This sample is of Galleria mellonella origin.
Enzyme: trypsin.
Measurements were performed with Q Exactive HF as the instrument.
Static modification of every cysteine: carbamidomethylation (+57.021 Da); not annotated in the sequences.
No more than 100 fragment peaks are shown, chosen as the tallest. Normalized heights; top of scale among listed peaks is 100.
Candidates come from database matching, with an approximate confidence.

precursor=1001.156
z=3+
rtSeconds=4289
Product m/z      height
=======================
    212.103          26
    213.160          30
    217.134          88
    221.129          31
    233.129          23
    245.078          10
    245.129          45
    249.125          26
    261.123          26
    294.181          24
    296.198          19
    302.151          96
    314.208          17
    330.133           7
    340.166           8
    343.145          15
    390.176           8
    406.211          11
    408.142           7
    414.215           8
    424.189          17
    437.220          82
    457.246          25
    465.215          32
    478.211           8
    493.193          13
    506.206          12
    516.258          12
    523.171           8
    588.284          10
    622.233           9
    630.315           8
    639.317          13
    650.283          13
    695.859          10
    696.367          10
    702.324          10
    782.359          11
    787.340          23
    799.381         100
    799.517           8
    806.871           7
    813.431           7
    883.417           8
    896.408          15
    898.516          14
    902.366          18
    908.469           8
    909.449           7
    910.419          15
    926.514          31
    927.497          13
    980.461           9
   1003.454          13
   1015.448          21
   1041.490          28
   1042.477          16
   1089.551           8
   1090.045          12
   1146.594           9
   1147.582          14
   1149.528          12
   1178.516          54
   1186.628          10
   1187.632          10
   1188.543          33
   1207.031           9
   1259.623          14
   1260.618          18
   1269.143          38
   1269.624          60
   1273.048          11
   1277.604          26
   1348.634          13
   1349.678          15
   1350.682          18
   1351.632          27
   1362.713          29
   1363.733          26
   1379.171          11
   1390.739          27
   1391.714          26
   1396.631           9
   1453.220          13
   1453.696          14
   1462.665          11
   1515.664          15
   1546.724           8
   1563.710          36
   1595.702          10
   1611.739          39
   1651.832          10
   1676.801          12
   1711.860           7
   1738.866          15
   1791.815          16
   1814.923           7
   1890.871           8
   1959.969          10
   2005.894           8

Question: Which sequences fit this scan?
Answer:
#1 PFGYPFDRPVTLPYYFNQPNMYFK	very strong, 99%

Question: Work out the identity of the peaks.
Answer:
* 217.13 = a2+
* 245.13 = b2+
* 294.18 = y2+
* 296.20 = internal VTL-H2O
* 302.15 = b3+
* 314.21 = internal VTL
* 343.15 = internal PNM
* 390.18 = internal FNQ
* 424.19 = internal PYY
* 437.22 = a4+
* 457.25 = y3+
* 465.22 = b4+
* 506.21 = internal PNMY
* 516.26 = internal PFDR
* 588.28 = y4+
* 630.32 = b11-H2O++
* 639.32 = b11++
* 695.86 = b12++
* 696.37 = b12++ 13C
* 702.32 = y5+
* 782.36 = y6-NH3+
* 799.38 = y6+
* 910.42 = y7-NH3+
* 980.46 = b8+
* 1041.49 = y8+
* 1089.55 = y17++
* 1090.05 = y17++ 13C
* 1188.54 = y9+
* 1259.62 = b11-H2O+
* 1260.62 = b11-NH3+
* 1269.14 = y20++
* 1351.63 = y10+
* 1379.17 = y22++
* 1390.74 = b12+
* 1611.74 = y12+

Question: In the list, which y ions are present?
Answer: y2, y3, y4, y5, y6, y8, y9, y10, y12, y17, y20 and y22.

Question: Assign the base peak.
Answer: m/z 799.381 is assigned as y6+, that is, the last 6 residues (PNMYFK), charge 1+.